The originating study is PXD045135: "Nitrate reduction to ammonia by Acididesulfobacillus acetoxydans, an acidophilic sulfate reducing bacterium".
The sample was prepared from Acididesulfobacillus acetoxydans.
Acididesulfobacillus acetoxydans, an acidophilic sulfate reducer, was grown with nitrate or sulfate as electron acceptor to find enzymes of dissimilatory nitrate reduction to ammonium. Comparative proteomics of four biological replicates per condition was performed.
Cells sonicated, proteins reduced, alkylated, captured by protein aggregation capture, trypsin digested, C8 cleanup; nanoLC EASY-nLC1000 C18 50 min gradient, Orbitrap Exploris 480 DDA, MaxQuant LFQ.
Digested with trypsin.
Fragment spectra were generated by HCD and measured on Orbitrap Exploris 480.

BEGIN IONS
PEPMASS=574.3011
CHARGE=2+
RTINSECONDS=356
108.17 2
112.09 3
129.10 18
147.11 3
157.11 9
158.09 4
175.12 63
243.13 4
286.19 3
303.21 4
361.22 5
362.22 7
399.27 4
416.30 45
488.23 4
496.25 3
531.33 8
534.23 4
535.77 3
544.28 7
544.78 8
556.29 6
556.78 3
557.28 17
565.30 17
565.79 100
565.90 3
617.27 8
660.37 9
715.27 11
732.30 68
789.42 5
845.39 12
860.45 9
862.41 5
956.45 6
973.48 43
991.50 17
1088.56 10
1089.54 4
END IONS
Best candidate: RMAEEDLKR
Estimated confidence: 99%
Theoretical neutral mass: 1146.5815 Da | Precursor mass error: +5.3 ppm | Intensity explained: 81% | Cleavages seen: 8 of 8 | Source protein: GDP-mannose 4,6-dehydratase (gmd, A0A8S0WKS7) | Position in protein: 325-333 | Observed mass: 1146.588 Da | Residues whose order the peaks leave open: none
Identified fragments: y1 = 175.12 | y2 = 303.21 | y3 = 416.30 | y4 = 531.33 | y5 = 660.37 | y6 = 789.42 | y7 = 860.45 | y8 = 991.50 | y8^2+ = 496.25 | b4 = 488.23 | b5 = 617.27 | b6 = 732.30 | b7 = 845.39 | b8 = 973.48 | y1-18 = 157.11 | y1-17 = 158.09 | y2-17 = 286.19 | y3-17 = 399.27 | b6-17 = 715.27 | b8-17 = 956.45 | parent-18^2+ = 565.30 | parent-17^2+ = 565.79 | imm(R-17) = 112.09